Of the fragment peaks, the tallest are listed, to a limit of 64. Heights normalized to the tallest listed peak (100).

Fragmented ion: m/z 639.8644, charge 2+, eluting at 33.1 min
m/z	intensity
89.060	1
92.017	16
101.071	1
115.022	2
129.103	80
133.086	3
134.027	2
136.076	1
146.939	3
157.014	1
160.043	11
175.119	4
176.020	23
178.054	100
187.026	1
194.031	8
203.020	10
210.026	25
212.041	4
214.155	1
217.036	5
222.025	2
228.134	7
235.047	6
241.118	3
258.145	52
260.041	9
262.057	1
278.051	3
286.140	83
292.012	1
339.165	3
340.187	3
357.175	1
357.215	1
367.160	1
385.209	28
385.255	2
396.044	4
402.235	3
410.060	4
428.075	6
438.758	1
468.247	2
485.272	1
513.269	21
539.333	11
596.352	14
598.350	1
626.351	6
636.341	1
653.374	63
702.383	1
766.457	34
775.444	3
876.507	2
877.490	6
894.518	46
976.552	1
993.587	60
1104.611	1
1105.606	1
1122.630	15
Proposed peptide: (+57.02)-VEVQIGGPGPLR
Reliability: 80%
Interpreted peaks:
immonium Q: 101.07
a1: 129.10
y1: 175.12
internal VQ: 228.13
a2: 258.15
b2: 286.14
internal EVQ-H2O: 339.17
internal EVQ: 357.18
a3: 357.22
b3: 385.21
y3: 385.26
a4: 485.27
b4: 513.27
y5: 539.33
y6: 596.35
b5: 626.35
y7-NH3: 636.34
y7: 653.37
y8: 766.46
y9-NH3: 877.49
y9: 894.52
y10-NH3: 976.55
y10: 993.59
b11: 1104.61
y11-NH3: 1105.61
y11: 1122.63

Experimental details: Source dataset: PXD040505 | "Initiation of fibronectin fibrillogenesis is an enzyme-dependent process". Material from Homo sapiens was analysed. Proteins reduced with DTT, alkylated with iodoacetamide, trypsin digested in solution or in gel; C18 desalting; reverse-phase nanoLC on a Reprosil capillary; Q Exactive Plus or HF, positive mode, top 10 or top 18 HCD; MaxQuant or Andromeda search with lysine oxidation as a variable modification. Peptides were generated by digestion with trypsin. Peptides were fragmented with HCD.